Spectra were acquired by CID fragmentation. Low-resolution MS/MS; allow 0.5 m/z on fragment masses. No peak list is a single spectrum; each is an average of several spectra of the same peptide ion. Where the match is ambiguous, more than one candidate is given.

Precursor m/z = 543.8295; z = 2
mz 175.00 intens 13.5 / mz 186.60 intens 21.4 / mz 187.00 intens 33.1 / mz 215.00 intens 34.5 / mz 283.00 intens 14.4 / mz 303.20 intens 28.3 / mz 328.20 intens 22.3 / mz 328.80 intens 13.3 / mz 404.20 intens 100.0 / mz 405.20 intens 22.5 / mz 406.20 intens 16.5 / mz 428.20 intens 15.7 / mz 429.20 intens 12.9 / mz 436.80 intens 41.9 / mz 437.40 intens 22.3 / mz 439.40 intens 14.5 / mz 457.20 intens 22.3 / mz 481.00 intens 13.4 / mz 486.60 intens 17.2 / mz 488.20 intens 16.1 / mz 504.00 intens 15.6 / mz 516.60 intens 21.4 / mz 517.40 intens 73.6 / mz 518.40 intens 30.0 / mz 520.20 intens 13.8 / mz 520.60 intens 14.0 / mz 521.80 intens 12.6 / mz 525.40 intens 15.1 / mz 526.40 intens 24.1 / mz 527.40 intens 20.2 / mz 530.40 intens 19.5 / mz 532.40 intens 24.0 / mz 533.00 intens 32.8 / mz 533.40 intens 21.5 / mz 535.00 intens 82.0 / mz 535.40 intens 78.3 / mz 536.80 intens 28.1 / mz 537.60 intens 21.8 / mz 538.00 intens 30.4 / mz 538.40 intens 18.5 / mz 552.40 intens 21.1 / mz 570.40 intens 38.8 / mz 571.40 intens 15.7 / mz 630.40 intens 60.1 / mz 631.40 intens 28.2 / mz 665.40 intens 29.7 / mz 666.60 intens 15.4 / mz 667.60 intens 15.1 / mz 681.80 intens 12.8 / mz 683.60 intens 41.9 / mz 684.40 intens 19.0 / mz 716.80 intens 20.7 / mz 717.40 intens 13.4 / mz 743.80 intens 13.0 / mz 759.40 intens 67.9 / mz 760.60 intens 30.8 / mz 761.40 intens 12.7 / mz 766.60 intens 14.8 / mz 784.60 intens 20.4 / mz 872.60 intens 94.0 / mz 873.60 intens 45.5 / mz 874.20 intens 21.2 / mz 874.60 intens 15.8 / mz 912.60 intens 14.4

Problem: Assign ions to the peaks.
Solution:
ion	m/z
y_1	175.00
y_2	303.20
y_3	404.20
y_4	517.40
y_5	630.40
y_6	759.40
y_7	872.60
y_7 2+	436.80
b_2	215.00
b_3	328.20
b_4	457.20
b_5	570.40
b_6	683.60
b_7	784.60
b_8	912.60
b_5-H2O	552.40
b_6-H2O	665.40
a_2	187.00
precursor-H2O 2+	535.00
y_3 iso1	405.20
y_4 iso1	518.40
b_5 iso1	571.40
y_5 iso1	631.40
b_6-H2O iso1	666.60
b_6 iso1	684.40
y_6 iso1	760.60
y_7 iso1	873.60

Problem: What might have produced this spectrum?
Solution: TLIEILTQR (very strong, 99%)

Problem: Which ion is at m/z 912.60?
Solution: That's b_8 at m/z 912.60, in other words the first 8 residues (TLIEILTQ), charge 1+.

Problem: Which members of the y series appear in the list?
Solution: y1, y2, y3, y4, y5, y6 and y7.

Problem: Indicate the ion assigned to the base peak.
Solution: m/z 404.20 = y_3; the last 3 residues (TQR), charge 1+.